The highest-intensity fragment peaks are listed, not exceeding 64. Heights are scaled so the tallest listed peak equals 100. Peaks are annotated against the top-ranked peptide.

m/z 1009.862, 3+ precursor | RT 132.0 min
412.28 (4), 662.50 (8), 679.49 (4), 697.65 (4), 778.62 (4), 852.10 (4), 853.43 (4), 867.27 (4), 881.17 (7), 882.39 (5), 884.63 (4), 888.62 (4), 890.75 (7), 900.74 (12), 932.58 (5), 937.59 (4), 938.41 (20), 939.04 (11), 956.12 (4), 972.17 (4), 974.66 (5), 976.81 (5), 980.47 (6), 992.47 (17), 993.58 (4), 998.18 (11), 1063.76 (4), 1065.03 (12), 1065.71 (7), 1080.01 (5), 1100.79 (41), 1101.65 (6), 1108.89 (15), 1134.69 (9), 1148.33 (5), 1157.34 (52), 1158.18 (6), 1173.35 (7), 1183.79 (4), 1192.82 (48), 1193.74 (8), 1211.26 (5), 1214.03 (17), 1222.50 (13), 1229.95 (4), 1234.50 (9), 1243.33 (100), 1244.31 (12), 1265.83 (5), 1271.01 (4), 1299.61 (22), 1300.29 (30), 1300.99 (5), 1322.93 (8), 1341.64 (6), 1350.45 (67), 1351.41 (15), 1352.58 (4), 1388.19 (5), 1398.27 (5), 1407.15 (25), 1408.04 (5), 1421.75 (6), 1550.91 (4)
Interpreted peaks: 412.28 (b4-H2O) | 662.50 (y5) | 900.74 (y15++ or y24+++) | 938.41 (y25+++ or b18-H2O++) | 1065.03 (y18++) | 1100.79 (y19++) | 1134.69 (y9) | 1157.34 (y20++) | 1192.82 (y21++) | 1234.50 (y22-H2O++ or y22-NH3++) | 1243.33 (y22++) | 1299.61 (y23++) | 1350.45 (y24++) | 1407.15 (y25++) | 1421.75 (y12) | 1550.91 (y13)
Best match: TNLTLTAIAEAEK[+8.0142]IEATDEDIDK[+8.0142]ELEK[+8.0142], almost certain, 99%
Modified residues: a heavy SILAC label on K13, a heavy SILAC label on K23 and a heavy SILAC label on K27
Formula: C110[13C]18H215N25[15N]6O51
Cleavages seen: 12 of 26
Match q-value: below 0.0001
Protein match: Trigger factor (tig, A6QHK9)
Position in protein: 359-385

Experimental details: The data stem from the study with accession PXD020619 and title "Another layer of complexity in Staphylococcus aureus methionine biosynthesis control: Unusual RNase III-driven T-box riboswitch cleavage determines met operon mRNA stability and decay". Source species: Staphylococcus aureus subsp. aureus str. Newman. The sample was digested using trypsin. These are CID spectra. Fragment masses are of low resolution, good to about 0.5 m/z.